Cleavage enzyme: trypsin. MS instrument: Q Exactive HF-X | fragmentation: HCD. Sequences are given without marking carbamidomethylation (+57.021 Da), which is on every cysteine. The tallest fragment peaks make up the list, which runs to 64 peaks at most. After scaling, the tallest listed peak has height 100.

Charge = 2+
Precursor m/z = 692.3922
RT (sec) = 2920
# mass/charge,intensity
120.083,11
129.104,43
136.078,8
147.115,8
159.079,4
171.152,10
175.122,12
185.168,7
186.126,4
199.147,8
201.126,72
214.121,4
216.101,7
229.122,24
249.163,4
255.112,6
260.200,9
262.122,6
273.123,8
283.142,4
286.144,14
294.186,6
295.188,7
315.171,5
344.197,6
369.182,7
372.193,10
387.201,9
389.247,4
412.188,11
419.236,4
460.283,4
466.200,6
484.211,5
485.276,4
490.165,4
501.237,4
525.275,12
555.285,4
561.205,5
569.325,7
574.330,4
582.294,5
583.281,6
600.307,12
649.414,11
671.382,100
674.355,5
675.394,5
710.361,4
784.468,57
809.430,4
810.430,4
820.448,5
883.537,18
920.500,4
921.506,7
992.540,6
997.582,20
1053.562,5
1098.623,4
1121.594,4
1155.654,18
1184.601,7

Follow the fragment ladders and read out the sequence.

The precursor m/z of 692.3922 at charge 2+ translates to a neutral mass of 1382.770 Da.

Stepping through the y ions from the C-terminus, beginning from water plus a proton (19.018):
y1 147.115: +128.097 = K
y2 260.200: +113.085 = L/I
y3 389.247: +129.047 = E
y4 460.283: +71.036 = A
y5 574.330: +114.047 = N
y6 671.382: +97.052 = P
y7 784.468: +113.086 = L/I
y8 883.537: +99.069 = V
y9 997.582: +114.045 = N
y10 1098.623: +101.041 = T
y11 1155.654: +57.031 = G
Step from the final y ion to the whole peptide (MH+): 228.12 = a gap, perhaps D + L/I, or E + V

With a proton (1.007) as the starting point, the b ladder from the N-terminus reads:
b2 229.122: +228.115 = a gap, perhaps D + L/I, or E + V
b3 286.144: +57.022 = G
b5 501.237: +215.093 = a gap, perhaps N + T, or Q + S
b6 600.307: +99.070 = V

The steps fix [gap 228.115]GTNVLPNAELK, where a mass stands for residues that they leave open. Mass does not tell L from I, so L stands for either.

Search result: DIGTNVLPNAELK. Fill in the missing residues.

The gap of 228.115 is DI, calculated 228.111.
Total: 1382.741 Da calculated, 1382.770 Da from the precursor.

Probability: 0.90
Assignments:
ion	m/z
y_6	671.38
a_2	201.13
y_7	784.47
y_1-H2O	129.10
b_2	229.12
y_9	997.58
y_11	1155.65
y_8	883.54
b_3	286.14
internal PNAEL	525.28
b_6	600.31
internal PNAE	412.19
internal GTNV	372.19
y_2	260.20
internal GTN	273.12
y_1	147.12
y_11-H2O++	569.33
b_4-H2O	369.18
internal TN	216.10
internal GTN-H2O	255.11
b_6-NH3	583.28
b_6-H2O	582.29
b_5-NH3	484.21
internal TNV	315.17
internal NV	214.12
y_10	1098.62
internal GT	159.08
b_5	501.24
y_5	574.33
internal PNA	283.14
y_3	389.25
y_4	460.28
internal NV-CO	186.13